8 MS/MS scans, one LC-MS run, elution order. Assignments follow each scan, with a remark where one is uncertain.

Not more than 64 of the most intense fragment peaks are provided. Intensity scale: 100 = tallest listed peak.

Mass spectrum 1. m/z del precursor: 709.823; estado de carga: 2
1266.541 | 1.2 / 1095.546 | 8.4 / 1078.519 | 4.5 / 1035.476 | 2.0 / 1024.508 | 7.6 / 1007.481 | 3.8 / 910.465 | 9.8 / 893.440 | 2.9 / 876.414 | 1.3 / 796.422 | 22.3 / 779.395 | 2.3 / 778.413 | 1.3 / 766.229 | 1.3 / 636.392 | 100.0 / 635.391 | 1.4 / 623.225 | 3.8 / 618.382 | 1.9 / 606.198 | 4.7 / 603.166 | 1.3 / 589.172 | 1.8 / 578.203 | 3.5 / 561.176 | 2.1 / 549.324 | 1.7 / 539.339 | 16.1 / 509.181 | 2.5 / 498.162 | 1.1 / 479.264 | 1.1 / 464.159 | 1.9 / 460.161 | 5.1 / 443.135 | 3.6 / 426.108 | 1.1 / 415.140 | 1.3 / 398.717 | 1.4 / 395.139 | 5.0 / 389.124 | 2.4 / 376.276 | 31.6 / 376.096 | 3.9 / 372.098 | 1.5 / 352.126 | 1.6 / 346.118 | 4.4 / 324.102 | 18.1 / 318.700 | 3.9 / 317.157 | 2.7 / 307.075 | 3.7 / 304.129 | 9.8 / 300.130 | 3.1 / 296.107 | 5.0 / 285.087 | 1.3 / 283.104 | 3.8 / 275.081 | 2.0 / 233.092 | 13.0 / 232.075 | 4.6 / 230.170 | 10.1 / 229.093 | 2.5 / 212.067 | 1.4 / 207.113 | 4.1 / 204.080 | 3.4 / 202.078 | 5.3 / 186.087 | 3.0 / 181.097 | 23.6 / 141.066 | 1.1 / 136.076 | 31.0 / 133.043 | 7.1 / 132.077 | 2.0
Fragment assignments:
immonium C(cam) 133.043
immonium Y 136.076
int(AN) 186.087
int(C(+57.02)A-CO) 204.080
int(NN) 229.093
whole tag 230.170
int(C(+57.02)A) 232.075
int(NC(+57.02)) 275.081
a2+ 296.107
int(ANN) 300.130
b2+ 324.102
int(C(+57.02)AN) 346.118
y1+ 376.276
int(NNC(+57.02)) 389.124
b3+ 395.139
y4++ 398.717
int(C(+57.02)ANN) 460.161
b4+ 509.181
y2+ 539.339
b5-NH3+ 606.198
y3-H2O+ 618.382
b5+ 623.225
y3+ 636.392
b6-NH3+ 766.229
y4-H2O+ 778.413
y4-NH3+ 779.395
y4+ 796.422
y5-NH3+ 893.440
y5+ 910.465
y6-NH3+ 1007.481
y6+ 1024.508
y7-NH3+ 1078.519
y7+ 1095.546
Match: YC(+57.02)ANNC(+57.02)PYK(+229.16) (99%)
Theoretical neutral mass: 1417.6321 Da
Share of listed intensity explained: 75%

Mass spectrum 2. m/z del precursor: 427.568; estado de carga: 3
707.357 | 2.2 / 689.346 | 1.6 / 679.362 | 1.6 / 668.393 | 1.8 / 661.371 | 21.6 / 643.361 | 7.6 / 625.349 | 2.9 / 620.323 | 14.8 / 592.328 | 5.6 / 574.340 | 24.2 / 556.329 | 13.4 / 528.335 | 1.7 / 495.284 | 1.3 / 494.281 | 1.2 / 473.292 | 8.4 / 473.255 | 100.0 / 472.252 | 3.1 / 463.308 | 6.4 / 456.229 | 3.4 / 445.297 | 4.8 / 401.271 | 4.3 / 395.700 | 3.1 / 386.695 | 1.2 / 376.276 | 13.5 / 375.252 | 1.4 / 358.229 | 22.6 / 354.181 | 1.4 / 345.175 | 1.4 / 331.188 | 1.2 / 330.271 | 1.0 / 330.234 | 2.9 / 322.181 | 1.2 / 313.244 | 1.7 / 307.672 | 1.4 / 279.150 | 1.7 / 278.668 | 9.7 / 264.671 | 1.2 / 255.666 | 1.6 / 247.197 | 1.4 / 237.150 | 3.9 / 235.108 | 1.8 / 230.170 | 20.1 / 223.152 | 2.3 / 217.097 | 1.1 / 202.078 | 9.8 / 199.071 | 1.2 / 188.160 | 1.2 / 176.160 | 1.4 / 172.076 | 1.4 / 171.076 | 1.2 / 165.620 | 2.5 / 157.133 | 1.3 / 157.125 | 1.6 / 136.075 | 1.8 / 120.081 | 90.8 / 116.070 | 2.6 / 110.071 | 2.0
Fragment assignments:
immonium F 120.081
int(SE(-18.01)-CO) 171.076
int(SE(-18.01)) 199.071
int(FS-H2O) 217.097
y2-H2O++ 223.152
whole tag 230.170
int(FS) 235.108
y3-H2O++ 278.668
y4-H2O++ 322.181
a1+ 330.234
y4++ 331.188
b1+ 358.229
y1+ 376.276
y2-H2O+ 445.297
b2-NH3+ 456.229
y2+ 463.308
b2+ 473.255
y3-H2O+ 556.329
y3+ 574.340
a3+ 592.328
b3+ 620.323
y4-H2O+ 643.361
y4+ 661.371
a4+ 679.362
b4-H2O+ 689.346
b4+ 707.357
Match: (+229.16)-QDFSE(-18.01)SK(+229.16) (55%) or (+229.16)-QDFSES(-18.01)K(+229.16) (35%)
Too few site-determining ions to place the modification firmly.
Protein: Lysine--tRNA ligase (lysS, A0AAD0YZA9)

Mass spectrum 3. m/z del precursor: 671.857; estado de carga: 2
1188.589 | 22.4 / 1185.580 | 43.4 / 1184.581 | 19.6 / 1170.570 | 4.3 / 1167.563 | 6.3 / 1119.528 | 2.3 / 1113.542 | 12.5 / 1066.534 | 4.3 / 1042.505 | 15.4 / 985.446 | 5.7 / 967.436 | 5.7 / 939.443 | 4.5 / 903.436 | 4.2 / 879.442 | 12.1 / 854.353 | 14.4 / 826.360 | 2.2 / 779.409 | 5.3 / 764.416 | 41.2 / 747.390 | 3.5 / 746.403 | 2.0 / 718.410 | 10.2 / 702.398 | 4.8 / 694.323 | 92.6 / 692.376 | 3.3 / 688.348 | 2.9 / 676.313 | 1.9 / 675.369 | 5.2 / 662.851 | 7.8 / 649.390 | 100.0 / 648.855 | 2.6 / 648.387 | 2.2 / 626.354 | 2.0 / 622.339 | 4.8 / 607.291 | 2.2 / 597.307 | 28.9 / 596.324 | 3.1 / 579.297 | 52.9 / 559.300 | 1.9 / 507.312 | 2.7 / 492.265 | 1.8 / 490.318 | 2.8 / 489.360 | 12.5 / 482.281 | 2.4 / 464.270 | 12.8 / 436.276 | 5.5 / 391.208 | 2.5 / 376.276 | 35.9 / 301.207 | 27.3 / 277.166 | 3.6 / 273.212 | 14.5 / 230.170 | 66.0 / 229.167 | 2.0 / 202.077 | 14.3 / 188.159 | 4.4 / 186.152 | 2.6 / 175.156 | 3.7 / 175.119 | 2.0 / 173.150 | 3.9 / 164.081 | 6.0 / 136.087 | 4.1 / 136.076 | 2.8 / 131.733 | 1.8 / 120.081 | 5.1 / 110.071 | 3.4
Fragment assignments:
immonium Y 136.076
whole tag 230.170
a1+ 273.212
b1+ 301.207
y1+ 376.276
a2+ 436.276
b2+ 464.270
y2+ 489.360
b3+ 579.297
y3+ 649.390
precursor-H2O++ 662.851
b4-H2O+ 676.313
b4+ 694.323
y4-H2O+ 746.403
y4-NH3+ 747.390
y4+ 764.416
a5+ 826.360
b5+ 854.353
y5+ 879.442
a6+ 939.443
b6+ 967.436
y6+ 1042.505
Match: (+229.16)-AYDN(+0.98)C(+57.02)IK(+229.16) (99%)
Theoretical neutral mass: 1341.7004 Da
Share of listed intensity explained: 66%
Protein: ATP-dependent 6-phosphofructokinase (pfkA, A0A411DKE8)

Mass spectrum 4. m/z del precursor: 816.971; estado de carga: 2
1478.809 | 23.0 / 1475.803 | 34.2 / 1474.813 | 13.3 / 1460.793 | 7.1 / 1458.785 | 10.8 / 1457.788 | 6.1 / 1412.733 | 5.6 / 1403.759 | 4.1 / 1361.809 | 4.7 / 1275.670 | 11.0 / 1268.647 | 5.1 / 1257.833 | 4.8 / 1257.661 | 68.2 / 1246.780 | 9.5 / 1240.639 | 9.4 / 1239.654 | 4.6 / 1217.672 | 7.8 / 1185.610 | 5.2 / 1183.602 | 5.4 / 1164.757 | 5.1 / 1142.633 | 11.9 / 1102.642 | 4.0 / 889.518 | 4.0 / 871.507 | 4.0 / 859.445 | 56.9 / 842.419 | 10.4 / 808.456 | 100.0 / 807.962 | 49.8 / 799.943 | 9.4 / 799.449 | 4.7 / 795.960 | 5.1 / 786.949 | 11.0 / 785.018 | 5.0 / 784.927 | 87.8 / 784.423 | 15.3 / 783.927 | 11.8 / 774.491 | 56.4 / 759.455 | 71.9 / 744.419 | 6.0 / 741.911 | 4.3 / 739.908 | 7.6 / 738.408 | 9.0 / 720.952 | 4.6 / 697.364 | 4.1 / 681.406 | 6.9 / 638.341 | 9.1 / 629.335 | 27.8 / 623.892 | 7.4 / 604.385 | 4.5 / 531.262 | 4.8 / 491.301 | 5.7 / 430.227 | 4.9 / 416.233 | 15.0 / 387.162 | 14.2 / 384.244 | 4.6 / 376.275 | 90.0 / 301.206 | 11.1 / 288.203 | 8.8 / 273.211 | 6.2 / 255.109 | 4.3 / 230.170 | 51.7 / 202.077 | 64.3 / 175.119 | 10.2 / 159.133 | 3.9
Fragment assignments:
whole tag 230.170
b2-NH3+ 255.109
y1+ 376.275
b3+ 387.162
b5++ 430.227
y2+ 491.301
y3+ 604.385
y7++ 623.892
b9++ 629.335
y8++ 681.406
b4+ 744.419
y9++ 759.455
y5+ 774.491
precursor-H2O++ 807.962
precursor-NH3++ 808.456
b5-NH3+ 842.419
b5+ 859.445
y6-H2O+ 871.507
y6+ 889.518
b8+ 1142.633
b9-H2O+ 1239.654
b9-NH3+ 1240.639
y7+ 1246.780
b9+ 1257.661
y8+ 1361.809
Match: DRDK(+229.16)DGILDK(+229.16) (99%)
Theoretical neutral mass: 1631.9248 Da
Share of listed intensity explained: 59%

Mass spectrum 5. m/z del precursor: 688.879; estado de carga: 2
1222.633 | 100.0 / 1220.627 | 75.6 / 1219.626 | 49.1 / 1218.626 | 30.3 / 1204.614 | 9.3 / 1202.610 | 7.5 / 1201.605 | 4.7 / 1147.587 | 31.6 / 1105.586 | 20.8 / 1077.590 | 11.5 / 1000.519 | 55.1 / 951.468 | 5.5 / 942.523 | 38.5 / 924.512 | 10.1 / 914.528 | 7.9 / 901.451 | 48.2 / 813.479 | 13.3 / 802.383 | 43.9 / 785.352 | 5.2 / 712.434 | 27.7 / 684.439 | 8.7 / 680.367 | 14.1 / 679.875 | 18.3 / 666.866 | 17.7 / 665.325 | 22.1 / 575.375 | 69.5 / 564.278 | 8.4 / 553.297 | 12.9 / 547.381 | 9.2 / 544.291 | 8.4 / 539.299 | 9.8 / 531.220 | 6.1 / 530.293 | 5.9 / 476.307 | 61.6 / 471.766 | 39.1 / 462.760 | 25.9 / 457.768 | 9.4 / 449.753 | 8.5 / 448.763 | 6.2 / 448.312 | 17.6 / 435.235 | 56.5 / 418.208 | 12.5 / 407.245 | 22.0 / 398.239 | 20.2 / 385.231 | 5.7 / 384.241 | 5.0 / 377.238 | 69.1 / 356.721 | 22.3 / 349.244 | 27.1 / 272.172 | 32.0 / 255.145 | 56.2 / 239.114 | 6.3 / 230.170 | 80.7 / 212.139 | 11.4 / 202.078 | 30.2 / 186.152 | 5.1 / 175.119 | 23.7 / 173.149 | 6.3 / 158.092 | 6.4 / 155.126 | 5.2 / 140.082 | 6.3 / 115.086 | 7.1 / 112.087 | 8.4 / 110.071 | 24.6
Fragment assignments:
immonium H 110.071
immonium R-NH3 112.087
y1-NH3+ 158.092
y1+ 175.119
whole tag 230.170
int(HT) 239.114
y2-NH3+ 255.145
y2+ 272.172
a1+ 349.244
b4++ 356.721
b1+ 377.238
b5-H2O++ 398.239
b5++ 407.245
y3-NH3+ 418.208
y3+ 435.235
a2+ 448.312
b6-H2O++ 462.760
b6++ 471.766
b2+ 476.307
int(HTEY) 531.220
b7-H2O++ 544.291
a3+ 547.381
b7++ 553.297
y4+ 564.278
b3+ 575.375
y5+ 665.325
precursor-H2O++ 679.875
precursor-NH3++ 680.367
a4+ 684.439
b4+ 712.434
y6-NH3+ 785.352
y6+ 802.383
b5+ 813.479
y7+ 901.451
a6+ 914.528
b6-H2O+ 924.512
b6+ 942.523
y8+ 1000.519
a7+ 1077.590
b7+ 1105.586
Match: (+229.16)-FVVHTEYPR (99%)
Theoretical neutral mass: 1375.7451 Da
Share of listed intensity explained: 70%
Protein: Uncharacterized protein (AOB46_01325, A0A0N0IXZ2)

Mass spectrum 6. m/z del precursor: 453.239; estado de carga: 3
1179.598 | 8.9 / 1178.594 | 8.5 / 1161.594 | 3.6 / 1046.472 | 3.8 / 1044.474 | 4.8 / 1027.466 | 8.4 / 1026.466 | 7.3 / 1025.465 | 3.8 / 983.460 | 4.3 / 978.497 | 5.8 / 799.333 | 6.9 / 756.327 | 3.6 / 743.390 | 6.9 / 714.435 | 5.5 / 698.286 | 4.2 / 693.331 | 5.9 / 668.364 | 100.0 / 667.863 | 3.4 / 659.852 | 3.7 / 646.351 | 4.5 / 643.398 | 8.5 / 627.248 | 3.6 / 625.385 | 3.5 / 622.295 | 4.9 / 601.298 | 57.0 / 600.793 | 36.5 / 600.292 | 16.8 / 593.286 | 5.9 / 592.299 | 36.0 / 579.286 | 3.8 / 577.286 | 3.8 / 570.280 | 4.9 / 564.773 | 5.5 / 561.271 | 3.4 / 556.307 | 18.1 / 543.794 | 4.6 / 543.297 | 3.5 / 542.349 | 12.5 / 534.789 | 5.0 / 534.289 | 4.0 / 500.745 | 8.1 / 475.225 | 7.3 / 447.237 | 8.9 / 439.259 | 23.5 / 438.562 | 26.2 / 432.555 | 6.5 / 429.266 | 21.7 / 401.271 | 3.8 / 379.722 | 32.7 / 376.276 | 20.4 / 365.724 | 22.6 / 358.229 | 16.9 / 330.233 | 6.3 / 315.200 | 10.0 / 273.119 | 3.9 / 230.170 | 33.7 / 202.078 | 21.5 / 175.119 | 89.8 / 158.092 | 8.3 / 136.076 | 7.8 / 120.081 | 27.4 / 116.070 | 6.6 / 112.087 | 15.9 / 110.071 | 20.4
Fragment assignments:
immonium R-NH3 112.087
immonium F 120.081
y1-NH3+ 158.092
y1+ 175.119
whole tag 230.170
a1+ 330.233
b1+ 358.229
a2+ 401.271
b2+ 429.266
precursor-H2O+++ 447.237
y10++ 500.745
b3+ 542.349
b4-H2O+ 625.385
y6-NH3+ 627.248
b4+ 643.398
y7-NH3+ 698.286
b5+ 714.435
y8-NH3+ 799.333
y10-NH3+ 983.460
Match: (+229.16)-QALTAFGAGDR, carrying a sodium ion in place of a proton (+21.982 Da) at an undetermined site (90%)

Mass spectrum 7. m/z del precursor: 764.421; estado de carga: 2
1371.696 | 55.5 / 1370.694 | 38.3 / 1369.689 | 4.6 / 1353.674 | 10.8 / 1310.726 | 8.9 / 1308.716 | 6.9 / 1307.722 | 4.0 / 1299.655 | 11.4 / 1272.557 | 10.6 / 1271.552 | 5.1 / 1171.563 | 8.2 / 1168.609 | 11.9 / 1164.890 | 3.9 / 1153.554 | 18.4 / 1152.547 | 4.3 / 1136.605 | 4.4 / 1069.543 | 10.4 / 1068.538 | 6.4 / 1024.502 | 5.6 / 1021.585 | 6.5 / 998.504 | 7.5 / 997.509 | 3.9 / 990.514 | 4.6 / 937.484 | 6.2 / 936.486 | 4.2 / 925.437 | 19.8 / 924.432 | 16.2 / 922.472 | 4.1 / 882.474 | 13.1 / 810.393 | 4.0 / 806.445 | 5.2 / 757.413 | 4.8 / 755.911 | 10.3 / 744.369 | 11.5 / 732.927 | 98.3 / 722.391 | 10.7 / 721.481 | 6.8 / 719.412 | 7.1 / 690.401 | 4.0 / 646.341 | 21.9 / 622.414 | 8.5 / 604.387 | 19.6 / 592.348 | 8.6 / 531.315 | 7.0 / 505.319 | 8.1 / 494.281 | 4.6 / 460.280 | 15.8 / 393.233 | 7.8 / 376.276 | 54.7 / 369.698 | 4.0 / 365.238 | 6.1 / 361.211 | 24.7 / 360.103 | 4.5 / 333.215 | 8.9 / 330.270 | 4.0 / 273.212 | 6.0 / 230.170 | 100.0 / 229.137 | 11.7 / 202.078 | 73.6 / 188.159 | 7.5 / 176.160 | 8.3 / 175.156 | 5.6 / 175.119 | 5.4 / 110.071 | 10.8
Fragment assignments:
whole tag 230.170
a1+ 365.238
y1+ 376.276
b1+ 393.233
b2+ 494.281
y3+ 592.348
b4+ 722.391
precursor-NH3++ 755.911
y5+ 806.445
b6+ 936.486
Match: (+229.16)-YTIDVDTDK(+229.16) (55%)

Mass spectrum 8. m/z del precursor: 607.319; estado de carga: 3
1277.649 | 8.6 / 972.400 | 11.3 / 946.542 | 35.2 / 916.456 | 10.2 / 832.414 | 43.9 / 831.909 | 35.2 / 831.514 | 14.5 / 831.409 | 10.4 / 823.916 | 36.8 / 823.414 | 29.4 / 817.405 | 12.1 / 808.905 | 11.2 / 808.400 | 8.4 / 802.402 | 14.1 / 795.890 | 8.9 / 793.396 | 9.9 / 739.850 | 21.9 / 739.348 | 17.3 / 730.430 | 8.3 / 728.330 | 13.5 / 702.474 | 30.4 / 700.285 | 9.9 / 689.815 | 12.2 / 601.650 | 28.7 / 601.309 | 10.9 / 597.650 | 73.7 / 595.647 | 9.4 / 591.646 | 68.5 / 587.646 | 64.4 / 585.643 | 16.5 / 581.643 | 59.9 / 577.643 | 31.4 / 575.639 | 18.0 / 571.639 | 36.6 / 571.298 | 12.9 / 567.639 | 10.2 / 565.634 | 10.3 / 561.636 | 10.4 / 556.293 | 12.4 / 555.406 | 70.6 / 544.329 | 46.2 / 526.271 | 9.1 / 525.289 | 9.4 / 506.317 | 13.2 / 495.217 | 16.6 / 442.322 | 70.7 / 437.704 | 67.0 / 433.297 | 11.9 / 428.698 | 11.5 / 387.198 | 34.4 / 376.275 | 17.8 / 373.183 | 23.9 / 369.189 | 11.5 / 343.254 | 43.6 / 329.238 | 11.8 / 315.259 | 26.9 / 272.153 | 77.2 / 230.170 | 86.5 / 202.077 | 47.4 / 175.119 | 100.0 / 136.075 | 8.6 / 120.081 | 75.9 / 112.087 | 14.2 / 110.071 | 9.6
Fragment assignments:
immonium R-NH3 112.087
immonium F 120.081
y1+ 175.119
whole tag 230.170
y4++ 272.153
a1+ 315.259
b1+ 343.254
y3-H2O+ 369.189
y6++ 373.183
y3+ 387.198
y7-H2O++ 428.698
y7++ 437.704
b2+ 442.322
y8++ 495.217
y4-H2O+ 525.289
y4-NH3+ 526.271
b3+ 555.406
precursor-H2O+++ 601.309
y11++ 689.815
b4+ 702.474
y6-NH3+ 728.330
y12++ 739.348
y12++ isotope 739.850
b12++ 823.414
b12++ isotope 823.916
b5+ 831.514
b6+ 946.542
y8-NH3+ 972.400
b9+ 1277.649
Match: (+229.16)-IVLFEDESDRPDR (99%)
Theoretical neutral mass: 1818.9315 Da
Share of listed intensity explained: 55%

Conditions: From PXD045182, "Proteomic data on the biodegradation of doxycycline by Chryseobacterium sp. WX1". organism=Chryseobacterium sp. P567. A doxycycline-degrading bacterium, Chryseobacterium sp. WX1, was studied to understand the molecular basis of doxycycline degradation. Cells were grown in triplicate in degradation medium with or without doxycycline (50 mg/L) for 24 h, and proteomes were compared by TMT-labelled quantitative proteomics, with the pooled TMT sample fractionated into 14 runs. Sample conditions: strain: WX1; material: cells; time: 24 h; medium: doxycycline degradation medium. For digestion, trypsin was used. These are HCD spectra acquired on Orbitrap Exploris 480.